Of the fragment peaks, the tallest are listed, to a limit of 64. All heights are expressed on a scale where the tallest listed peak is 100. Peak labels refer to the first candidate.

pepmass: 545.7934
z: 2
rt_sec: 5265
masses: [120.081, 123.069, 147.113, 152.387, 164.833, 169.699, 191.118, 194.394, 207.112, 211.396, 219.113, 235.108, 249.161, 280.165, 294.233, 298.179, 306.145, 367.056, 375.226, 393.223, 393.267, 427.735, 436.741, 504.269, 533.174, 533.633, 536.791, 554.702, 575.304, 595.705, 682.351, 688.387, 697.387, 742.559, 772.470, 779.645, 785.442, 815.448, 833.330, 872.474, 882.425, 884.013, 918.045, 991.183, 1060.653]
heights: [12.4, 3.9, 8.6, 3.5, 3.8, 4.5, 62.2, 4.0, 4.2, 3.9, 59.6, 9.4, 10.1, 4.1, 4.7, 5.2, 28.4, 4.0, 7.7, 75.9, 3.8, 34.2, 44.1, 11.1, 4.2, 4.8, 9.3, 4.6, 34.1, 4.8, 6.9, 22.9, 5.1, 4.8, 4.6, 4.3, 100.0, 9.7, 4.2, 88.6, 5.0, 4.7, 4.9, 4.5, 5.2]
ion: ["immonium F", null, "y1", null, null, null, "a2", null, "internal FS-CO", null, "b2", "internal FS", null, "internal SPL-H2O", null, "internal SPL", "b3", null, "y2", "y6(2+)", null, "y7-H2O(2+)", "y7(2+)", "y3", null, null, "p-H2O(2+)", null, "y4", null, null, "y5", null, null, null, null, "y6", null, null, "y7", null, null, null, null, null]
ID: AFSPLAEK[Succinyl]K (strong, 85%) / AFSPLAEKK[Succinyl] (very weak, 15%)
These differ only in where the modification sits.
Modified residues: succinylation on K8
Elemental formula: C50H79N11O16
Monoisotopic mass: 1089.5706 Da
Mass error: +1.5 ppm
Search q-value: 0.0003
Protein: Mitochondrial distribution and morphology protein 38 (MDM38, Q08179)
Residues: 370-378
Observed mass: 1089.572 Da
Order taken from the database: A1-F2

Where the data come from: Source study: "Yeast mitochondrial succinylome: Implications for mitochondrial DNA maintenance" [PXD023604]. Sample organism: Saccharomyces cerevisiae. Sample details: material: mitochondria (mitoplasts); genotype: wild type; extract: anti-succinyllysine enrichment. Enzymatic digestion was performed using trypsin. Acquisition: HCD on LTQ Orbitrap Elite.